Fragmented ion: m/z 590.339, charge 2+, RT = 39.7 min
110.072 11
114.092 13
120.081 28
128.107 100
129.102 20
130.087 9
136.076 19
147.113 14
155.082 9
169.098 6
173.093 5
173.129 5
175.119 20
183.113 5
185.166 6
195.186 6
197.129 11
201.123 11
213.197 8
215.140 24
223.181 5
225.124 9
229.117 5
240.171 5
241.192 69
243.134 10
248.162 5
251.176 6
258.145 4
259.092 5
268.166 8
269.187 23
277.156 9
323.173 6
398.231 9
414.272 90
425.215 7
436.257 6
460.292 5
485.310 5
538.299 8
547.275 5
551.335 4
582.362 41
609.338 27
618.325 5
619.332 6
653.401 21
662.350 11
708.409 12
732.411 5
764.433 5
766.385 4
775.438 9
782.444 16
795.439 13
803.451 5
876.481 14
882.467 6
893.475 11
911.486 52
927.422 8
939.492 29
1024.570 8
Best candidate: (ac)-IIEEAPAPGIK
Match confidence: 80%
Annotation: 128.107: a1 | 129.102: y1-H2O | 130.087: y1-NH3 | 147.113: y1 | 155.082: internal PG | 169.098: internal AP | 215.140: internal IE-CO | 225.124: internal IE-H2O | 241.192: a2 | 243.134: internal IE | 251.176: b2-H2O | 259.092: internal EE | 268.166: internal PGI | 269.187: b2 | 323.173: internal PAPG | 398.231: b3 | 414.272: y4 | 436.257: internal PAPGI | 485.310: y5 | 582.362: y6 | 653.401: y7 | 764.433: y8-H2O | 782.444: y8 | 893.475: y9-H2O | 911.486: y9 | 1024.570: y10

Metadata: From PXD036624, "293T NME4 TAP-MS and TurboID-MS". The sample was prepared from Homo sapiens. The sample: strain: HEK293T; material: cells; treatment: bait: NME4. The proteins were cleaved with trypsin. Fragmentation was carried out by HCD, with Q Exactive HF as the instrument.